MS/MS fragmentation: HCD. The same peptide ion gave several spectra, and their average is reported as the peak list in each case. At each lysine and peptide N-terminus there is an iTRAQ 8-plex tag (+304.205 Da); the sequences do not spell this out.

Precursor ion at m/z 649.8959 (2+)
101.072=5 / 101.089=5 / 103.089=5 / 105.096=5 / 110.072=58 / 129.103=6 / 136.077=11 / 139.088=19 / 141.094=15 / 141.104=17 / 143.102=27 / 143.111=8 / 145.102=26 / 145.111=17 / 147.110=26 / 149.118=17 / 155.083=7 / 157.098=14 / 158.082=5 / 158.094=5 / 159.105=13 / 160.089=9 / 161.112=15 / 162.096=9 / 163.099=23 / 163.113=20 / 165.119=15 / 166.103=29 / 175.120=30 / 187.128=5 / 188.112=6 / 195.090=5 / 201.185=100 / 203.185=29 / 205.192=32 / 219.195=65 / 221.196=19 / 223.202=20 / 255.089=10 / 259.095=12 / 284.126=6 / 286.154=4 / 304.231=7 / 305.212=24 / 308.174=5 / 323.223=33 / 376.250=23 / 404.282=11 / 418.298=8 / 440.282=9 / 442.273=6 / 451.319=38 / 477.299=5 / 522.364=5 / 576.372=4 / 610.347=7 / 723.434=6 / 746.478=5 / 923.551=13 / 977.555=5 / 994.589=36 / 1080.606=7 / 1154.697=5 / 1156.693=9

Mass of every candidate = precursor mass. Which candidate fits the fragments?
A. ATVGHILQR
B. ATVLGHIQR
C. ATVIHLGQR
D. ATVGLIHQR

B (ATVLGHIQR).

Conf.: 0.99
Peak identities: 110.072 (Imm-H) | 175.120 (y1) | 305.212 (tag ion) | 376.250 (b1) | 923.551 (y8) | 610.347 (y5) | 723.434 (y6) | 442.273 (b6++) | 477.299 (b2) | 101.072 (Imm-Q) | 746.478 (b5) | 158.094 (y1-NH3) | 286.154 (y2-NH3) | 576.372 (b3)